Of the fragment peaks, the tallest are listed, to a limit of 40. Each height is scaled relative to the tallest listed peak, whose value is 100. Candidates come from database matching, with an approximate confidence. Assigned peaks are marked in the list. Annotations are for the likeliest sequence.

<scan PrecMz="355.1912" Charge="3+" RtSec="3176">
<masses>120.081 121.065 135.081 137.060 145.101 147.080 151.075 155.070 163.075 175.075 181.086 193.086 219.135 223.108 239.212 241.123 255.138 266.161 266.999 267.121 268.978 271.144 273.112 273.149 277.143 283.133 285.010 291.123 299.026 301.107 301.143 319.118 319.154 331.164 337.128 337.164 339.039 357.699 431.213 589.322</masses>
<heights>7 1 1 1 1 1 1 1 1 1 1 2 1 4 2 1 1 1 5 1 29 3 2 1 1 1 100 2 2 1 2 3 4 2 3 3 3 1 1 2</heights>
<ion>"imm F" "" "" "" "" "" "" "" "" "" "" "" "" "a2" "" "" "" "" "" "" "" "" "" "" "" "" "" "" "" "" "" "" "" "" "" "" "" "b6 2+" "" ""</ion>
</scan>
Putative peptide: SYVHKVPSF
Estimated confidence: uncertain, 45%
Precursor neutral mass: 1062.552 Da

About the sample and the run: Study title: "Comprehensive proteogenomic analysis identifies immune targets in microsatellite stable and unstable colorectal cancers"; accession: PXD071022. The sample comes from Homo sapiens. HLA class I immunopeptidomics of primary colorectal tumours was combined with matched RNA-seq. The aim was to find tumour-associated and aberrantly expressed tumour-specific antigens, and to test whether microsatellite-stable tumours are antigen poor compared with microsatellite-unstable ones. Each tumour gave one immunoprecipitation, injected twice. Conditions of this sample: material: primary tumor tissue (sigmoid colon); clinical group: colon adenocarcinoma; extract: HLA class I peptides (W6/32 immunoprecipitation). Prep note: protease digestion skipped. Analysis was carried out on Orbitrap Ascend.